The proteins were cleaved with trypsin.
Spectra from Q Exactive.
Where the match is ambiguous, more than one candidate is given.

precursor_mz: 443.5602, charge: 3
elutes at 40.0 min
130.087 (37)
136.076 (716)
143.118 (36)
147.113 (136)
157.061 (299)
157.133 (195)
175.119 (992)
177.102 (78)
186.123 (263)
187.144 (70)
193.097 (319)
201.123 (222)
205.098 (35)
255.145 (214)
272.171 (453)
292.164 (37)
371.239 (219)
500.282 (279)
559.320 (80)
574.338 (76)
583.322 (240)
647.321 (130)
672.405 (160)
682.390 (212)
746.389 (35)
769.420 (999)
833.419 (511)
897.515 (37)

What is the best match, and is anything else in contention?
1. FGYKSVM(+15.99)EVPR (prob. 0.99)

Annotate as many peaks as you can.
immonium Y: 136.076
y1+: 175.119
a2+: 177.102
y3++: 186.123
b2+: 205.098
y2-NH3+: 255.145
y2+: 272.171
int(YK): 292.164
y3+: 371.239
y4+: 500.282
y5-CH4SO+: 583.322
y5+: 647.321
y6-CH4SO+: 682.390
y6+: 746.389
y7-CH4SO+: 769.420
y7+: 833.419
y8-CH4SO+: 897.515

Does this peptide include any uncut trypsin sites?
Total missed: 1 (after K4).